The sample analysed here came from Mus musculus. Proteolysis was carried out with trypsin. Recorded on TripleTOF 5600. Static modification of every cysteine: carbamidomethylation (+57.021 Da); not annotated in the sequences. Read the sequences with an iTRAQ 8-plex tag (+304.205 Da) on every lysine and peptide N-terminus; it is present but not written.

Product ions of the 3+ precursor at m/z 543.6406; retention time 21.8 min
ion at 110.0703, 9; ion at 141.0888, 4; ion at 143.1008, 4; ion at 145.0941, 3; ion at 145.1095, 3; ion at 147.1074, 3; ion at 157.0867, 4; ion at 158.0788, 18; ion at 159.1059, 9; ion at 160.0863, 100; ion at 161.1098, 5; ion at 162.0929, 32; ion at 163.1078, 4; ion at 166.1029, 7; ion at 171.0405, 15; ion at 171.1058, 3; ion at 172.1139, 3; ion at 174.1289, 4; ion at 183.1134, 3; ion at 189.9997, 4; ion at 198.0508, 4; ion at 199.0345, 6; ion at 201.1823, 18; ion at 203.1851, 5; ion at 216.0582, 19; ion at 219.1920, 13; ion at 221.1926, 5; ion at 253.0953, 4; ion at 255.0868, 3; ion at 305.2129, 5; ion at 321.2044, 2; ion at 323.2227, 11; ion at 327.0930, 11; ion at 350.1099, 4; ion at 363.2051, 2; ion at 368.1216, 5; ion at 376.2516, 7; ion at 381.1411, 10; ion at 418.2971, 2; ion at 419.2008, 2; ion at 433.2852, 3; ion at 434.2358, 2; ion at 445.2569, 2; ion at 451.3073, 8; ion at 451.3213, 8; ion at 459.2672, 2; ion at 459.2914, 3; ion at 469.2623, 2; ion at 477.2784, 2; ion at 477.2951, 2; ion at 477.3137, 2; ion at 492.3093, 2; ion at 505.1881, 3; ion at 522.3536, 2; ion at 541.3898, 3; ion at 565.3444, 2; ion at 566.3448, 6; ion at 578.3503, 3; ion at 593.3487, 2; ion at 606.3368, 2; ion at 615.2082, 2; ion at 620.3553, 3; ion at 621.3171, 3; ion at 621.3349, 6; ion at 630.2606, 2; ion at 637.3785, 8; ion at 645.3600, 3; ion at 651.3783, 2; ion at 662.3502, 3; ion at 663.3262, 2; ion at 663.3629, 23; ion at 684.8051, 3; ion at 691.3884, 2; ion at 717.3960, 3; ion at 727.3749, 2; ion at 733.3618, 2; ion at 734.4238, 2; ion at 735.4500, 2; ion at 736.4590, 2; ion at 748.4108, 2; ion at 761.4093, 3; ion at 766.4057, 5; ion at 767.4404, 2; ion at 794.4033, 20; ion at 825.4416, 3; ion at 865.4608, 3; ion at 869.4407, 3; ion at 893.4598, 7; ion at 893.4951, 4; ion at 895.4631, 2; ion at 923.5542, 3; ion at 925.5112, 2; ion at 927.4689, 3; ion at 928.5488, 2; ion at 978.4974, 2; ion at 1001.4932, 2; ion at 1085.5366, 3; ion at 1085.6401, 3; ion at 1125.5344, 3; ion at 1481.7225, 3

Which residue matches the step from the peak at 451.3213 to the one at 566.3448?
A difference of 115.0235 is observed; it matches aspartate (D), residue mass 115.0269.

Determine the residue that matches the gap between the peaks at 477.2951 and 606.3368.
Gap of 129.0417 observed, consistent with residue mass 129.0426 for glutamate (E).

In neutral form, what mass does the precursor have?
First m/z − 1.00728, then × 3: 1627.900 Da.

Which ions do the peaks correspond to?
451.3213 y1; 566.3448 y2; 637.3785 y3; 736.4590 y4; 376.2516 b1; 477.2951 b2; 606.3368 b3; 663.3629 b4; 794.4033 b5; 893.4598 b6; 620.3553 y3-NH3; 459.2914 b2-H2O; 645.3600 b4-H2O; 578.3503 a3; 766.4057 a5; 305.2129 cleaved tag

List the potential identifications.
{"ATEGMVVADK": "99%"}

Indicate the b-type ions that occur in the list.
b1, b2, b3, b4, b5 and b6.